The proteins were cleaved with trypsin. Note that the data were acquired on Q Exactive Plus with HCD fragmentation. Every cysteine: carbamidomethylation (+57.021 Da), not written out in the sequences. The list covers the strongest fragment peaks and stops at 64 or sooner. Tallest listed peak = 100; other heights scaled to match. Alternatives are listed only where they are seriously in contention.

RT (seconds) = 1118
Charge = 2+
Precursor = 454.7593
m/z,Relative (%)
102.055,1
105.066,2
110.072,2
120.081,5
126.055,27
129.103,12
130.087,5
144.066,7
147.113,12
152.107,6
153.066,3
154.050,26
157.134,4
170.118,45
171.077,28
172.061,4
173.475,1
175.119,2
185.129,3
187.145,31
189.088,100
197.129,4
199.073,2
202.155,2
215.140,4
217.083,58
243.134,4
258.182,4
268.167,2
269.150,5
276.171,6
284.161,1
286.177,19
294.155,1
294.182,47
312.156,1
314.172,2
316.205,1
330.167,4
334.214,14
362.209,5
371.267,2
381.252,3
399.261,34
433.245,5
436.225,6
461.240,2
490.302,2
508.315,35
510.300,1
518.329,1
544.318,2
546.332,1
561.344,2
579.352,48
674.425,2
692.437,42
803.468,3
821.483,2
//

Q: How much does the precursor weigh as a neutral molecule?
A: The value is 907.504 Da, the product of (m/z − 1.00728) and 2.

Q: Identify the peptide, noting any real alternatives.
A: {"SELAK[+86.0368]FK": "good, 90%"}

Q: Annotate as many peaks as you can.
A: 102.055 Imm-E | 120.081 Imm-F | 129.103 y1-H2O | 130.087 y1-NH3 | 147.113 y1 | 157.134 internal LA-CO | 185.129 internal LA | 189.088 a2 | 199.073 b2-H2O | 215.140 internal EL-CO | 217.083 b2 | 243.134 internal EL | 258.182 internal AK[+86.0368]-CO | 276.171 y2-H2O | 286.177 internal AK[+86.0368] | 294.182 y2 | 312.156 b3-H2O | 314.172 internal ELA | 330.167 b3 | 334.214 internal K[+86.0368]F-CO | 362.209 internal K[+86.0368]F | 399.261 internal LAK[+86.0368] | 433.245 internal AK[+86.0368]F | 490.302 y3-H2O | 508.315 y3 | 546.332 internal LAK[+86.0368]F | 561.344 y4-H2O | 579.352 y4 | 692.437 y5 | 803.468 y6-H2O | 821.483 y6

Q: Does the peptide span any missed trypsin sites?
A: Count: 0.

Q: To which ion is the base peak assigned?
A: At m/z 189.088 the ion is a2, which denotes the first 2 residues (SE), charge 1+, minus CO.